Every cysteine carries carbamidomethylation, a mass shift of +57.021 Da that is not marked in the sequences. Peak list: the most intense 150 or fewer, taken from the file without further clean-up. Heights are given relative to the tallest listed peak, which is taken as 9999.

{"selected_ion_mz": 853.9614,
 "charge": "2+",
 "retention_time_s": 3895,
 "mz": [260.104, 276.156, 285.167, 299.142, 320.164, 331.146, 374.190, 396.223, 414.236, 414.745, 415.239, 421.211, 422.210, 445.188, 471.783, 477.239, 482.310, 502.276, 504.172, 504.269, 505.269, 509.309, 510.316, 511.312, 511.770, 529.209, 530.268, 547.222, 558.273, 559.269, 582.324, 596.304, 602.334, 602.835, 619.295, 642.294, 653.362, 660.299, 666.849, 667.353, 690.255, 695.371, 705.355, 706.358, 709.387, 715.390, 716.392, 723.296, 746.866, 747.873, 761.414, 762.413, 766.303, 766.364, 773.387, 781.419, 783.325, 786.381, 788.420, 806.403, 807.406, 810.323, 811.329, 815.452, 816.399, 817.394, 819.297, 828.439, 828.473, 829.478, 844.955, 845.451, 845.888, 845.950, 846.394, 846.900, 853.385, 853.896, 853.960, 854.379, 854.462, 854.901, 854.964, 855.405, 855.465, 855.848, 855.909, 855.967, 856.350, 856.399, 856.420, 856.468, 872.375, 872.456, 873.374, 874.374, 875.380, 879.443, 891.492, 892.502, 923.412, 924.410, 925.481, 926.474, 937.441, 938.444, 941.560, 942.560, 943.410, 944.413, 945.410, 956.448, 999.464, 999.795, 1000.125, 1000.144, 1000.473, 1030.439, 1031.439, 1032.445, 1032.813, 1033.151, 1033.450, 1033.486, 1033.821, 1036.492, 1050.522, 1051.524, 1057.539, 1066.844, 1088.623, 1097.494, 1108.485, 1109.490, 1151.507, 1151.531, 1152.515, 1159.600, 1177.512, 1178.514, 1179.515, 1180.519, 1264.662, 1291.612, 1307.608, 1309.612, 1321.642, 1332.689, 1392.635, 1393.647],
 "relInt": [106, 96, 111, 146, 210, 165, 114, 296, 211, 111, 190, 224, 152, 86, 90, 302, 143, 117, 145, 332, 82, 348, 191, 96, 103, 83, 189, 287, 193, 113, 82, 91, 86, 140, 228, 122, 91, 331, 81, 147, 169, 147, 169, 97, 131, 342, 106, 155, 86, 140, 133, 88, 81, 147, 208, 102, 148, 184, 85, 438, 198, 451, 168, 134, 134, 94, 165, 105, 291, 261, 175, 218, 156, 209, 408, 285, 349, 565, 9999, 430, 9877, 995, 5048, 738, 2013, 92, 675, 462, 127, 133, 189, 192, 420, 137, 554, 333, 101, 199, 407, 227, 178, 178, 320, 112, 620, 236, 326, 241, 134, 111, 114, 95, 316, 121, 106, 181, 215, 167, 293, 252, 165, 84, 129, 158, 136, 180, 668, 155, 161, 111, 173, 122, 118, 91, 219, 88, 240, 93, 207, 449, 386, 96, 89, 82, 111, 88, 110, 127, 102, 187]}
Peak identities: 276.156 is y2; 504.269 is y4; 619.295 is y5; 766.364 is y6; 879.443 is y7; 285.167 is b2; 715.390 is b6; 828.473 is b7; 414.745 is b7(2+); 941.560 is b8; 1088.623 is b9; 602.334 is b10(2+); 1332.689 is b11; 666.849 is b11(2+); 844.955 is precursor-H2O(2+); 845.451 is precursor-NH3(2+); 853.960 is precursor(2+); 505.269 is y4 iso1; 716.392 is b6 iso1; 829.478 is b7 iso1; 845.950 is precursor-NH3(2+) iso1; 854.462 is precursor(2+) iso1; 854.964 is precursor(2+) iso2; 855.465 is precursor(2+) iso3; 942.560 is b8 iso1
Candidates, best first: {"RQPYAVILFDEVEK": "99%"}
Theoretical neutral mass: 1705.9039 Da
Mass error: +2.5 ppm
Cleavages seen: 8 of 13
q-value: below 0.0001

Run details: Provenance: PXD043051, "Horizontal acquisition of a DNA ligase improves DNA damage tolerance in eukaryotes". The sample derives from Adineta vaga. Experimental condition: material: whole animal soluble protein extract. Protein digestion was performed with trypsin. Instrument of acquisition: timsTOF Pro.